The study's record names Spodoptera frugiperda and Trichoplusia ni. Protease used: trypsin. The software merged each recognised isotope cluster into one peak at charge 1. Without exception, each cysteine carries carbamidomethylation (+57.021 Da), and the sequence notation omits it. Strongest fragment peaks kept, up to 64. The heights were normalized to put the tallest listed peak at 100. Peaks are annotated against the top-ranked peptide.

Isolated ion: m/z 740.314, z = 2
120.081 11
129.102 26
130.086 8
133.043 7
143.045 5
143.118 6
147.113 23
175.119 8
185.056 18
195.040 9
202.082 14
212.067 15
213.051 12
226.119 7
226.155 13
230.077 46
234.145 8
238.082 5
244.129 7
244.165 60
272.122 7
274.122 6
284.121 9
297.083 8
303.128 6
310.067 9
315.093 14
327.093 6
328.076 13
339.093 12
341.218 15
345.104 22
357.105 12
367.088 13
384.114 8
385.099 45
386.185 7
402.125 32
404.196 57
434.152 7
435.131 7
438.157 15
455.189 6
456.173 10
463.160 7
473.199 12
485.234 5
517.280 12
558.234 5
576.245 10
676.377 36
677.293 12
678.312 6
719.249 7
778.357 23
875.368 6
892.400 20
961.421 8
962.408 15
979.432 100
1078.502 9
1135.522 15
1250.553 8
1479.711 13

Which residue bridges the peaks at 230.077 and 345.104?
Here the gap is 115.027, a match for aspartate (D) with its residue mass of 115.027.

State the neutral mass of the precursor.
Mass (neutral) 1478.613 Da, computed as (m/z − 1.00728) × 2.

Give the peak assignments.
147.113: y1
244.165: y2
404.196: y3
517.280: y4
778.357: y6
892.400: y7
979.432: y8
1078.502: y9
1135.522: y10
1250.553: y11
230.077: b2
345.104: b3
402.125: b4
129.102: y1-18
130.086: y1-17
226.155: y2-18
386.185: y3-18
875.368: y7-17
961.421: y8-18
962.408: y8-17
212.067: b2-18
213.051: b2-17
327.093: b3-18
328.076: b3-17
384.114: b4-18
385.099: b4-17
202.082: a2
226.119: GVS-18 internal
244.129: GVS internal
272.122: DGV internal
274.122: CL internal
303.128: SNT internal
434.152: CLC internal
463.160: SNTC internal
133.043: C(cam) immonium

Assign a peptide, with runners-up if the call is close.
DNDGVSNTCLCPK, probability 0.99